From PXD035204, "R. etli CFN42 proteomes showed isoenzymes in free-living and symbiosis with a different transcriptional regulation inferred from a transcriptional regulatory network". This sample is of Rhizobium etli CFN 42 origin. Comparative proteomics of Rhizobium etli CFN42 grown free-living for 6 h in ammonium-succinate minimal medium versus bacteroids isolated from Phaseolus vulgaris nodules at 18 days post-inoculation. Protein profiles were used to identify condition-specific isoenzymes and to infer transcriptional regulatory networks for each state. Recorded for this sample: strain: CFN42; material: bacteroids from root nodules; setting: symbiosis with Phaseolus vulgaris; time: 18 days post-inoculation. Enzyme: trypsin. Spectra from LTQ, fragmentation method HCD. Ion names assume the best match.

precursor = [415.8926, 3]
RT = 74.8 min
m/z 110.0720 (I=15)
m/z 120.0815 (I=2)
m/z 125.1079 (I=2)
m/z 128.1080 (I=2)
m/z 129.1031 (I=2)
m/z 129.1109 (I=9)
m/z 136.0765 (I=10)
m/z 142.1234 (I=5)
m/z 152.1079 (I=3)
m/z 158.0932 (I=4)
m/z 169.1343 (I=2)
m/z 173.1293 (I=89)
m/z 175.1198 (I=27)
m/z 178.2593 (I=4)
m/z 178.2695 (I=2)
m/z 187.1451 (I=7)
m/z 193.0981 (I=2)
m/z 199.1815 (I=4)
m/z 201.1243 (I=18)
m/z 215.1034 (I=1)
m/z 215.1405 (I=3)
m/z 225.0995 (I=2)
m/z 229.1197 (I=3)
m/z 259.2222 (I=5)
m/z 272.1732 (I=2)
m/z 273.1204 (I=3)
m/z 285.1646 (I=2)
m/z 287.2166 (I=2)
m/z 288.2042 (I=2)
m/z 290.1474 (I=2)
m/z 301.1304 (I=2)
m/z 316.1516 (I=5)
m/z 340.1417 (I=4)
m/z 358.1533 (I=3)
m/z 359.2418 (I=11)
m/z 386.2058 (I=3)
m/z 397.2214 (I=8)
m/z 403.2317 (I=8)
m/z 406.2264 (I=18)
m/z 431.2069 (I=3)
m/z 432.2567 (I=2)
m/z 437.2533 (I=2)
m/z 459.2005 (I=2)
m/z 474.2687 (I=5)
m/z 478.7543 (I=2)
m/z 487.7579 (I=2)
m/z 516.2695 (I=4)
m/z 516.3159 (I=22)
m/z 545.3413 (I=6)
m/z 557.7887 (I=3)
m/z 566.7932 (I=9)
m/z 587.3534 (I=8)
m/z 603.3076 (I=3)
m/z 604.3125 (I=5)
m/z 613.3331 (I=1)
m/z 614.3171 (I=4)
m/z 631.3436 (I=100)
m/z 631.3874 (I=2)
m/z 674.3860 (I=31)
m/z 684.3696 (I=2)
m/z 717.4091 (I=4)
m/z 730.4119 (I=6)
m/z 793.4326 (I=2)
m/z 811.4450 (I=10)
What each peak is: imm H 110.0720, imm Y 136.0765, y1-NH3 158.0932, y1 175.1198, a2 187.1451, b2 215.1405, y2 288.2042, int. SLD 316.1516, int. GYH 358.1533, y3 359.2418, y7-H2O^2 397.2214, y7^2 406.2264, int. TGYH 459.2005, y4 474.2687, y8-H2O^2 478.7543, y8^2 487.7579, y9^2 516.2695, y10-H2O^2 557.7887, y10^2 566.7932, y5 587.3534, y6 674.3860, y7-H2O 793.4326, y7 811.4450
Candidate: LTGYHSLDALR
Reliability: firm
PTMs: none; Chemical formula: C55H88N16O17; Matched intensity: 36%; Backbone bonds with an ion: 10 of 10; Protein: histidine kinase (RHE_CH00720, Q2KCA0); Observed mass: 1244.656 Da